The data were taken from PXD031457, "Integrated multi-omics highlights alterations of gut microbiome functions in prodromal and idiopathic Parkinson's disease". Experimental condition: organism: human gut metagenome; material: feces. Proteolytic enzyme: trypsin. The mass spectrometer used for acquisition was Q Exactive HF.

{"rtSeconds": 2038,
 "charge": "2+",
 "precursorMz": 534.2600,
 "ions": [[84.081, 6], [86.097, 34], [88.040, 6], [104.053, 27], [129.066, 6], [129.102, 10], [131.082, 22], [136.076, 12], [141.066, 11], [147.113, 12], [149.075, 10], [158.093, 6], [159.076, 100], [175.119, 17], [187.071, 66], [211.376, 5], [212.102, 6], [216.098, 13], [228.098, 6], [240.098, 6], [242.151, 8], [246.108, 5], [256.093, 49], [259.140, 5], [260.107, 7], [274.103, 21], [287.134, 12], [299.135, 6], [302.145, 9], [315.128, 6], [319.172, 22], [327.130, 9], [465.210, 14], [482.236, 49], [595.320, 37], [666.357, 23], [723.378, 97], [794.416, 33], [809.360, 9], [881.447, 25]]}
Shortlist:
* DASAGAIYGSR (0.99)
Calculated mass: 1066.5043 Da | Bonds covered: 8 of 10 | Neutral mass: 1066.505 Da | Residues the ladder does not order: D1-A2, G9-S10
Marked peaks: imm. L/I 86.097 | a1 88.040 | internal AG 129.066 | imm. Y 136.076 | y1-NH3 158.093 | a2 159.076 | y1 175.119 | b2 187.071 | internal SAG 216.098 | internal GAI 242.151 | a3 246.108 | b3-H2O 256.093 | b3 274.103 | internal ASAG 287.134 | y3-NH3 302.145 | y3 319.172 | b4-H2O 327.130 | y4-NH3 465.210 | y4 482.236 | y5 595.320 | y6 666.357 | y7 723.378 | y8 794.416 | y9 881.447